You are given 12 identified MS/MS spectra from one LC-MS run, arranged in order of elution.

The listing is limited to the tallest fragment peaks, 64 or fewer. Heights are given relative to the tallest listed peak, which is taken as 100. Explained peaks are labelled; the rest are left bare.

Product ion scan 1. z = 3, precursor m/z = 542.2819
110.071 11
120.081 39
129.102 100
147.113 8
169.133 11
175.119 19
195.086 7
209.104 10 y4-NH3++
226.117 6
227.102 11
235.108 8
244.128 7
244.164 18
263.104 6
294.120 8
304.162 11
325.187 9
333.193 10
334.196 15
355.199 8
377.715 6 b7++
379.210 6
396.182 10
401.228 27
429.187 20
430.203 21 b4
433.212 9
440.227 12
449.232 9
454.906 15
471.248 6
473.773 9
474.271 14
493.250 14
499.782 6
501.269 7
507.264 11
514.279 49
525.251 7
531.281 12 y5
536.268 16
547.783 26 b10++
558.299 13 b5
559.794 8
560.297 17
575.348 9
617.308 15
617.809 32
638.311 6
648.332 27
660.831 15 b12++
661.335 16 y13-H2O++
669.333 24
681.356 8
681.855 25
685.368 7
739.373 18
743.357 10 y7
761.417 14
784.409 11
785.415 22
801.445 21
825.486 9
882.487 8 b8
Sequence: RESGKPVQPDPEKAS - 0.90

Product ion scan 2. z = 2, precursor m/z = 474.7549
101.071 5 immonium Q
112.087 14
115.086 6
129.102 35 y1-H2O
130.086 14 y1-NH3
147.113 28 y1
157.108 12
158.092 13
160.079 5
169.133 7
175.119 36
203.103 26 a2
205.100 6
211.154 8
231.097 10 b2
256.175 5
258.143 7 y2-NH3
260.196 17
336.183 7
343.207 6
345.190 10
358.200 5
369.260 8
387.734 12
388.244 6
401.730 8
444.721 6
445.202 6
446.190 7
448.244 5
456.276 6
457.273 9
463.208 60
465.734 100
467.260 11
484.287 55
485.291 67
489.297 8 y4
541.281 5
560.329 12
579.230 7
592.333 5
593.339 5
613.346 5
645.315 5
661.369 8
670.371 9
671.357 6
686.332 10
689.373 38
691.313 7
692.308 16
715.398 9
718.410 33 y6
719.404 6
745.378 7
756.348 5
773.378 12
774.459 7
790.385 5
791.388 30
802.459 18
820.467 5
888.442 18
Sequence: TETQTLQK - 0.90
Looks chimeric with: RVIDQGCR (2+, m/z 473.75): y1 175.119, b2 256.175, b3 369.260, y4 463.208, b4 484.287, y7 790.385

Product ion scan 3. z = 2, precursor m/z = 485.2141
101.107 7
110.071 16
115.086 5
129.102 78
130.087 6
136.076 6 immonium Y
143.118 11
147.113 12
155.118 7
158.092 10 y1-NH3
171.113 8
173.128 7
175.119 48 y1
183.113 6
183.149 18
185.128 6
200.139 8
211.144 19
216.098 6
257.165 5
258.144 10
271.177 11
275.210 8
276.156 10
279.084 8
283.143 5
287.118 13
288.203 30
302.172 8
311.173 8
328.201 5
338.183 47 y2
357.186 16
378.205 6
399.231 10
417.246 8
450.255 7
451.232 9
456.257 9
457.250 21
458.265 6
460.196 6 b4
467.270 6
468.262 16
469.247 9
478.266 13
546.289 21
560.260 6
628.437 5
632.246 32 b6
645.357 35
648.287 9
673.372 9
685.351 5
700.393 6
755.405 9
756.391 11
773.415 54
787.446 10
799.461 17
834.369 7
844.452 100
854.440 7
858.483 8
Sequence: RGMDGDYR - 0.90

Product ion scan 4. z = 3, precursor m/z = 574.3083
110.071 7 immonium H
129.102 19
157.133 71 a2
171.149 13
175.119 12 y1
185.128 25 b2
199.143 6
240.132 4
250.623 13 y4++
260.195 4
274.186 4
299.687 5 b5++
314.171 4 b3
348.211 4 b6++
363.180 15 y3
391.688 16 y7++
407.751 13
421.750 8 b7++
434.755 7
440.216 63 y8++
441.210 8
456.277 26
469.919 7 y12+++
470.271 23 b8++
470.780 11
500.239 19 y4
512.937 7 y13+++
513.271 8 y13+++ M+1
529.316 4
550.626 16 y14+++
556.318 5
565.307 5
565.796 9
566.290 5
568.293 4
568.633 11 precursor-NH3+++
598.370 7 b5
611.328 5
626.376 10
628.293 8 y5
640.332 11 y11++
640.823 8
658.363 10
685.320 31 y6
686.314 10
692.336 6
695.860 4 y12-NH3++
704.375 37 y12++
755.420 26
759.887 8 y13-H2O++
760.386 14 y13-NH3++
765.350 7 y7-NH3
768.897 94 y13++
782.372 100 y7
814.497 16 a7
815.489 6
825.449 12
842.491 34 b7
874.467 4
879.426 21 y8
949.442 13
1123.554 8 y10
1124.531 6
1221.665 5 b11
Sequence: ALEKRPFPPGQHGMR - 0.99

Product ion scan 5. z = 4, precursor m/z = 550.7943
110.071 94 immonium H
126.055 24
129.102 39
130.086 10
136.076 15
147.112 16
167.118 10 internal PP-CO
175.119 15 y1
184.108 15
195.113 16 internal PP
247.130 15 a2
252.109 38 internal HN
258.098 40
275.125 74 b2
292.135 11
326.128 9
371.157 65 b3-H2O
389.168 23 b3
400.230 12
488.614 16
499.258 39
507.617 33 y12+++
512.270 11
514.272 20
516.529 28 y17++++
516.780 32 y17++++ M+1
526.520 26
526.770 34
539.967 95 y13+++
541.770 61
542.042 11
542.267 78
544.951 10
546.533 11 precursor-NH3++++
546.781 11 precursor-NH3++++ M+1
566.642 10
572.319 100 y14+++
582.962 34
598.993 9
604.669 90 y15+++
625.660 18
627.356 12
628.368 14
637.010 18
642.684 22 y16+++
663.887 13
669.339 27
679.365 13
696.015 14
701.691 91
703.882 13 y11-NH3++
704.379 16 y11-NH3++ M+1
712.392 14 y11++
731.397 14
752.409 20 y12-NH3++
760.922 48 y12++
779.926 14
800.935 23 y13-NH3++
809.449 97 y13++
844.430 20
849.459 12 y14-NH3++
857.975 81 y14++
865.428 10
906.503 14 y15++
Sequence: HHNPPPPPPRPPHRPQWR - 0.90

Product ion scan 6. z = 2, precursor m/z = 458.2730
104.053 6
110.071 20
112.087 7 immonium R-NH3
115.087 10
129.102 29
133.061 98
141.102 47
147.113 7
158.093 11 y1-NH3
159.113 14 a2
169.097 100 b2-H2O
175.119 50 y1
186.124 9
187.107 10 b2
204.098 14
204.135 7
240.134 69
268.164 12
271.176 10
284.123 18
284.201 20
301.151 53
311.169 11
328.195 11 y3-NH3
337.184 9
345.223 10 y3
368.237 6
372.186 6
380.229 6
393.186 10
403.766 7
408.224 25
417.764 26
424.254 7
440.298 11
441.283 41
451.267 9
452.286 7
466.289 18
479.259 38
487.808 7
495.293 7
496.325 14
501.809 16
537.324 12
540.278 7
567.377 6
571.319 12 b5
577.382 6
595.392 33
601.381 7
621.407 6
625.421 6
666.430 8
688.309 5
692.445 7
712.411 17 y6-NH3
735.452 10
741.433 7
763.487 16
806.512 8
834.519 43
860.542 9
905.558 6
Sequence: SVLRDVAR - 0.85
Looks chimeric with: KKAPAVPAAPAAPAN (3+, m/z 458.60): y1 133.061, y2 204.098, y3 301.151, y4 372.186, b5 496.325, y6 540.278, b6 595.392, b7 692.445, b8 763.487, b9 834.519

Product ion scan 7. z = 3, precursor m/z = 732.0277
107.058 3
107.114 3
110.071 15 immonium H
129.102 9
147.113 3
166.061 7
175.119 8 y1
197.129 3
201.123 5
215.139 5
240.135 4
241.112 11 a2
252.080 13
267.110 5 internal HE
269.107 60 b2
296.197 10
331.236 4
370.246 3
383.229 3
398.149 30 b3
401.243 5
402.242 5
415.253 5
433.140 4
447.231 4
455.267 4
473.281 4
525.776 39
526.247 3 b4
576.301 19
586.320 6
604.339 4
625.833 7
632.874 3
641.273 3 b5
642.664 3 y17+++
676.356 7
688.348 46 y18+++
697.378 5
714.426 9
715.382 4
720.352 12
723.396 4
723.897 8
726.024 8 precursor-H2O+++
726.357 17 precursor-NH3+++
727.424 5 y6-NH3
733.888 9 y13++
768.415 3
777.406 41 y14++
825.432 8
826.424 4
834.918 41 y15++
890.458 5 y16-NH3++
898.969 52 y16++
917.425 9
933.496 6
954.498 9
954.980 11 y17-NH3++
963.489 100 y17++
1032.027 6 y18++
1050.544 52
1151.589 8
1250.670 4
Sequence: MHEKDSGSSSYQIARLTQR - 0.90
Looks chimeric with: LTVTPQGAHLASGGR (2+, m/z 732.90): b2 215.139, b4 415.253, y5 447.231, y7 697.378, y8 768.415, y9 825.432, y11 1050.544, y12 1151.589

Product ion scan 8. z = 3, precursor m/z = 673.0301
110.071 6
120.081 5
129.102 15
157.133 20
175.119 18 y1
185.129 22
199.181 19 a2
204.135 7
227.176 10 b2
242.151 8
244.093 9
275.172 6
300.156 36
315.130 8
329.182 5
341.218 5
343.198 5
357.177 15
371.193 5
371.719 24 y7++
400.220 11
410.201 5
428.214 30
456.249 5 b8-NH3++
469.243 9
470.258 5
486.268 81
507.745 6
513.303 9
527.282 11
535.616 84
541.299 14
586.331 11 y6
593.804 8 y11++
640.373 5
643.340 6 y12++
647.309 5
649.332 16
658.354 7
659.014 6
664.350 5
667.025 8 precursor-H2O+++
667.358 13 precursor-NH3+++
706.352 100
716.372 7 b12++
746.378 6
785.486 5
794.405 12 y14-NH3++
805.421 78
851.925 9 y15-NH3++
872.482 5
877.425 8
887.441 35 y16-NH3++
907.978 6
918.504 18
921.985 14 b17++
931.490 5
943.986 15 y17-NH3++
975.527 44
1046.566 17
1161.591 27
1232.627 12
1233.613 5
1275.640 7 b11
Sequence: ILADYRVPMTDRGPSVAR - 0.90
Looks chimeric with: IADAGLVGYPNAGK (2+, m/z 673.36): b2 185.129, y2 204.135, y3 275.172, b3 300.156, b4 371.193, b5 428.214, y5 486.268, b6 541.299, y6 649.332, y7 706.352, y8 805.421, y9 918.504, y10 975.527, y11 1046.566, y12 1161.591, y13 1232.627

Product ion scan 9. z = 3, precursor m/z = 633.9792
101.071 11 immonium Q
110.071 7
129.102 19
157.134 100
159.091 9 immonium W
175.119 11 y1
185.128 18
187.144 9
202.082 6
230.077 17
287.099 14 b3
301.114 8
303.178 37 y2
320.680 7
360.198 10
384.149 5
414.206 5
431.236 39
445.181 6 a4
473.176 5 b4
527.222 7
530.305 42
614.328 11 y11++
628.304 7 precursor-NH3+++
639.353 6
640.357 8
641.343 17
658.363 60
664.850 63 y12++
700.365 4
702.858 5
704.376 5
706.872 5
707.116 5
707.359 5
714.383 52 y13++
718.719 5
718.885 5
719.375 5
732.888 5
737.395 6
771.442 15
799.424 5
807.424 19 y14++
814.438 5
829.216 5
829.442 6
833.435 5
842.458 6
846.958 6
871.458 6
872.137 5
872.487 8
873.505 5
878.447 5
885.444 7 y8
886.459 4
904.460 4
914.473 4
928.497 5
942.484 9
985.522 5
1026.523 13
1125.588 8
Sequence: DGNWVTSVRPTTPADQR - 0.90

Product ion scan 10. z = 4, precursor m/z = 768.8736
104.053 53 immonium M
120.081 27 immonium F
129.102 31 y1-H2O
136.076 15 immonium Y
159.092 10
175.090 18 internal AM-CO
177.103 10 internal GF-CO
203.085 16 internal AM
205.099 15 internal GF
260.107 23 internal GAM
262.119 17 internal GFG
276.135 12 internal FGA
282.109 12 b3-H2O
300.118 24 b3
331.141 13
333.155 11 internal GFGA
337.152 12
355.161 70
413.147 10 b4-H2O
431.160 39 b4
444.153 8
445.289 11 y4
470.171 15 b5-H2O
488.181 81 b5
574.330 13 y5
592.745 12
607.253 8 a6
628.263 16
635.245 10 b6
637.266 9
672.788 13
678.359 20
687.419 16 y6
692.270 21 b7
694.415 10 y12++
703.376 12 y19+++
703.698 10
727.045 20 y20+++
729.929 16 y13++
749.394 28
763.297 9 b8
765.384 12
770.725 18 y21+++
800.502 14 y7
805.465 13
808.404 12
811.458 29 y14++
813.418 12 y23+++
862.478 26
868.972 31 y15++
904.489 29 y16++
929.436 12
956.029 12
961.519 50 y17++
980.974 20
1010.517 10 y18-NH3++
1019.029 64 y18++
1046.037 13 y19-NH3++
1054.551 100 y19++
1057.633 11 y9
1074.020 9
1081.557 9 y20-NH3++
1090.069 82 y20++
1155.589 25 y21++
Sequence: (pyro)-QSTMGFGAMAADNADYAAMKEKILEAARK - 0.99

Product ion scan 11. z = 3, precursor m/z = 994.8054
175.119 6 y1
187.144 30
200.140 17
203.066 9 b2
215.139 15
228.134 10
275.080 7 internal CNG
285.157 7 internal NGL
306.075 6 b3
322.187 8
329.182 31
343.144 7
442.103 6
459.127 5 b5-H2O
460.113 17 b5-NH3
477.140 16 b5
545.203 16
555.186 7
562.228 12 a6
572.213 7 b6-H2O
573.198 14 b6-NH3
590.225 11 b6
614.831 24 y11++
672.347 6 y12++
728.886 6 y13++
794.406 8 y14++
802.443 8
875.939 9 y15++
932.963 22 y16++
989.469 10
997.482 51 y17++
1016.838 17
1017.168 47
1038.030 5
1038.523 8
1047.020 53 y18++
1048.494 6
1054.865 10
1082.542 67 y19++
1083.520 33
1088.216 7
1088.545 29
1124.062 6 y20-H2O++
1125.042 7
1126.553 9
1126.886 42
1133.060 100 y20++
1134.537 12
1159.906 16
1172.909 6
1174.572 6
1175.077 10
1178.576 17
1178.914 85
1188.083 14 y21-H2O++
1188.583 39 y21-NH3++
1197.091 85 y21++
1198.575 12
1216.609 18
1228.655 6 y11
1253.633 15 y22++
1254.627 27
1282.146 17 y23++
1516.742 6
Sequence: SDCNGLQTAVENYMLDNGRVPVAWSSR - 0.99

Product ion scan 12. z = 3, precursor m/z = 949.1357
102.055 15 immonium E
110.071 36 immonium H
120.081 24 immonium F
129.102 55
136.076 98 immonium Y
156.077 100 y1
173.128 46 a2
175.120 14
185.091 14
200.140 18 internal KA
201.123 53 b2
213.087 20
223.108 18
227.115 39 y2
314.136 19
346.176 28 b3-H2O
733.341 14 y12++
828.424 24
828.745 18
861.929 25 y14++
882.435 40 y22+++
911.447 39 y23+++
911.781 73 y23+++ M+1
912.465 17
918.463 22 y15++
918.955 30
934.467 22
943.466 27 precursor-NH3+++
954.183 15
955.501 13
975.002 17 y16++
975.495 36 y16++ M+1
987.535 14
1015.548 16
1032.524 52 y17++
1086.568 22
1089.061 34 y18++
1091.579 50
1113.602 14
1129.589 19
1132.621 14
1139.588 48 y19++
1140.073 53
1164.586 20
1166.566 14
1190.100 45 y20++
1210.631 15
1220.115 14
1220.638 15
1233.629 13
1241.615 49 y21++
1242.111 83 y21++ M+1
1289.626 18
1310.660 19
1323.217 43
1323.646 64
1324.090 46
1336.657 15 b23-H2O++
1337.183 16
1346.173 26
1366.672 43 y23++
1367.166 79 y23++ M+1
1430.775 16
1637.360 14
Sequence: ISYCTTLDILKEALDRFEEFCKAH - 0.99

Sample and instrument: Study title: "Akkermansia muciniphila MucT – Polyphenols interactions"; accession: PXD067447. The sample analysed here came from Akkermansia muciniphila ATCC BAA-835. The peptides result from digestion with trypsin. Mass spectrometer: Orbitrap Exploris 480. Fragmentation method: HCD.